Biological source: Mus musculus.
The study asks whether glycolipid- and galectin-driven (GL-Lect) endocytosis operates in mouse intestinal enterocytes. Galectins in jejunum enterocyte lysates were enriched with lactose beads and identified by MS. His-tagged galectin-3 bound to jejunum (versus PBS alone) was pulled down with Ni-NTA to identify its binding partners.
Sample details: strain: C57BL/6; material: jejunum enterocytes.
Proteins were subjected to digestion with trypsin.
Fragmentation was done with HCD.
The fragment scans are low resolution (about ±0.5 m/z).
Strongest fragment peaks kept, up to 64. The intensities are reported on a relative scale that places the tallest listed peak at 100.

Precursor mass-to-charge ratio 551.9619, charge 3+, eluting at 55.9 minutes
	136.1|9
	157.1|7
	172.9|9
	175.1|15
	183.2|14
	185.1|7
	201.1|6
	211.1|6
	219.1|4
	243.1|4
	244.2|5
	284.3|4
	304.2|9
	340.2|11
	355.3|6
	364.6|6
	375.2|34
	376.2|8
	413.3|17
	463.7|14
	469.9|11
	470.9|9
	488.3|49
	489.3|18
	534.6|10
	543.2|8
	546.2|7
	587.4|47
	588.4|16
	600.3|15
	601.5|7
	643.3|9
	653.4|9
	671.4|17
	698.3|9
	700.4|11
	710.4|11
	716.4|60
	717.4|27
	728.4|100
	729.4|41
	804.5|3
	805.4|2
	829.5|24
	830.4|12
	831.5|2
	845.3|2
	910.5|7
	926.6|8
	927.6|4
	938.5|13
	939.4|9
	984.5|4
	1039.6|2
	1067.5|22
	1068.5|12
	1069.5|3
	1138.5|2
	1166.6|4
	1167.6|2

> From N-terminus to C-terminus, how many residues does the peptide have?
Its length is 15 residues.

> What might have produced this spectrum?
  RWAEGAGPLEVLAER | 99%

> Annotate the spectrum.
{"y1": 175.1, "y2": 304.2, "y3": 375.2, "y4": 488.3, "y5": 587.4, "y6": 716.4, "y7": 829.5, "y8": 926.6, "y8^2": 463.7, "b4": 543.2, "b5": 600.3, "b6": 671.4, "b7": 728.4, "b7^2": 364.6, "b8^2": 413.3, "b9": 938.5, "b9^2": 469.9, "b10": 1067.5, "b10^2": 534.6, "b11": 1166.6, "y1-H2O": 157.1, "b6-H2O": 653.4, "b7-H2O": 710.4, "a6": 643.3, "prec-H2O^3": 546.2, "y3 13C": 376.2, "y4 13C": 489.3, "y5 13C": 588.4, "y6 13C": 717.4, "b7 13C": 729.4, "y7 13C": 830.4, "y8 13C": 927.6, "b9 13C": 939.4, "b10 13C": 1068.5, "b11 13C": 1167.6}

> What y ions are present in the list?
y1, y2, y3, y4, y5, y6, y7 and y8.

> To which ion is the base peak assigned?
The signal at m/z 728.4 corresponds to b7, namely the first 7 residues (RWAEGAG), charge 1+.